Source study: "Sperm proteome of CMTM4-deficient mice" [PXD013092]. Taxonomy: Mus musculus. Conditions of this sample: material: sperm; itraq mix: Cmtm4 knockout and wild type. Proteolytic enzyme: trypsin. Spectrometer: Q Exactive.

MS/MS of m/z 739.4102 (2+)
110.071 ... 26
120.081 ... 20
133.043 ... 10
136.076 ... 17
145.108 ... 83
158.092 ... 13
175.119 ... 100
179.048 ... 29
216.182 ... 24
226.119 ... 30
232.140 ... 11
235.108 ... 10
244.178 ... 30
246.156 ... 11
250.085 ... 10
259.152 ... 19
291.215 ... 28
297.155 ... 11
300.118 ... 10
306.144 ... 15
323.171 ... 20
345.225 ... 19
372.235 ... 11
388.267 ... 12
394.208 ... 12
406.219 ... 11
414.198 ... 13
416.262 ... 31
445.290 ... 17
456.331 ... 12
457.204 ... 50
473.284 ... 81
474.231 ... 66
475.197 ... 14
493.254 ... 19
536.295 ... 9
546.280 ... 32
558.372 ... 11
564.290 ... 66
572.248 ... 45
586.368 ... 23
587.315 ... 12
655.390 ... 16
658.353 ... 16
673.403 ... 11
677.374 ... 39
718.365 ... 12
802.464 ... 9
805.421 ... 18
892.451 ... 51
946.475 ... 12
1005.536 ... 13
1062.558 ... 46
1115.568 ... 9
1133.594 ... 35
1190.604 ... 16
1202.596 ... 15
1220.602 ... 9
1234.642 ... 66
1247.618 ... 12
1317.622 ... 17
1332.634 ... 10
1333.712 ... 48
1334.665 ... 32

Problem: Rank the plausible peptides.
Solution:
1. [iTRAQ4plex]-VTAGISFAIPSDR	0.99

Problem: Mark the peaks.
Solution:
y1	175.119
y4	474.231
y5	587.315
y6	658.353
y7	805.421
y8	892.451
y9	1005.536
y10	1062.558
y11	1133.594
y12	1234.642
b1	244.178
b2	345.225
b3	416.262
b4	473.284
b5	586.368
b6	673.403
y1-NH3	158.092
y4-NH3	457.204
y7-H2O++	394.208
b6-H2O	655.390
b7-H2O	802.464
a1	216.182
a3	388.267
a4	445.290
a5	558.372
int SF	235.108
int PSD	300.118
int SFA	306.144
imm F	120.081
cleaved tag	145.108